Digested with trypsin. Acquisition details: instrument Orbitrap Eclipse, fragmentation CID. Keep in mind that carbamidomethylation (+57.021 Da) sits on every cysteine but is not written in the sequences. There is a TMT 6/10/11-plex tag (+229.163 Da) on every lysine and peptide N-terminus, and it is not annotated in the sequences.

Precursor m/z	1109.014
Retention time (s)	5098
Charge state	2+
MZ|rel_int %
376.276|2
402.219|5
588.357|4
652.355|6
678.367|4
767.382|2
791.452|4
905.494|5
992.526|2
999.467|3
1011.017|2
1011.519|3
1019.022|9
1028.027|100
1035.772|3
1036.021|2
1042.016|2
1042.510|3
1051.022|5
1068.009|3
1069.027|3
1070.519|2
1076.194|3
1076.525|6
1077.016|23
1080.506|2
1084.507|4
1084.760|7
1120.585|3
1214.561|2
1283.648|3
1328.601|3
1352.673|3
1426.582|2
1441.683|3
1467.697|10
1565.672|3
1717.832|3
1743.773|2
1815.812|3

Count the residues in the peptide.
A total of 14 residues.

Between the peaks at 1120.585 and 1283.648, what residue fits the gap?
The match is tyrosine (Y): gap 163.063, residue mass 163.063.

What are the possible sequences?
{"GDLYLNSQYS[Phospho]DM[Oxidation]EK": "99%"}

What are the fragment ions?
y1 376.276, b2 402.219, y3-CH4SO 588.357, y3 652.355, b4 678.367, y4 767.382, b5 791.452, b6 905.494, b7 992.526, y6-H3PO4 999.467, precursor-CH4SO(2+) 1077.016, b8 1120.585, y8-H3PO4 1214.561, b9 1283.648, y9-H3PO4 1328.601, b10-H3PO4 1352.673, y9 1426.582, y10-H3PO4 1441.683, b11-H3PO4 1467.697, b11 1565.672, y12-H3PO4 1717.832, b13-H3PO4 1743.773, y12 1815.812

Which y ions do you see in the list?
y1, y3, y4, y9 and y12.

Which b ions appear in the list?
b2, b4, b5, b6, b7, b8, b9 and b11.

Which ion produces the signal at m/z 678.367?
It is b4 at m/z 678.367: the first 4 residues (GDLY), charge 1+.

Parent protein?
Uncharacterized protein (PF3D7_0529400.1, A0A143ZXE1), residues 888 to 901; it is shared, with other genes numbering 1.